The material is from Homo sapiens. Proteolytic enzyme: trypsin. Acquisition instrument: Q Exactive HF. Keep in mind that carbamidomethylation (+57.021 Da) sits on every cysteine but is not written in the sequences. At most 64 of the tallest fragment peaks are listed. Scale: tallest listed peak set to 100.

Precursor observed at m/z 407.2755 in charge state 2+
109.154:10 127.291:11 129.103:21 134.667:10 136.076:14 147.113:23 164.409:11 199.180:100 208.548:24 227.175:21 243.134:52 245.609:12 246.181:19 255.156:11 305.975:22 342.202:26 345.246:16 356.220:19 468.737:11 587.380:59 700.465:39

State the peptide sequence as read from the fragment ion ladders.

Precursor m/z 407.2755 at 2+ works out to 812.536 Da neutral mass.

We read the y series from the C-terminus, starting from water plus a proton (19.018):
y1 147.113: +128.095 = K
y2 246.181: +99.068 = V
y3 345.246: +99.065 = V
y5 587.380: +242.134 = a gap that fits E + L/I, or K + N (order open)
y6 700.465: +113.085 = L/I
Gap from the last y ion to MH+: 113.08 = L/I

So far the sequence reads LL<242.134>VVK, with masses in place of the unread parts. L = Leu or Ile.

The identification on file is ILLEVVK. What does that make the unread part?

The gap of 242.134 is LE, calculated 242.127.
Whole peptide: calculated 812.537 Da, measured 812.536.

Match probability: 0.95
Assignments: 147.11 y1; 246.18 y2; 345.25 y3; 587.38 y5; 700.47 y6; 227.18 b2; 129.10 y1-H2O; 199.18 a2; 243.13 internal LE; 342.20 internal LEV; 356.22 internal LLE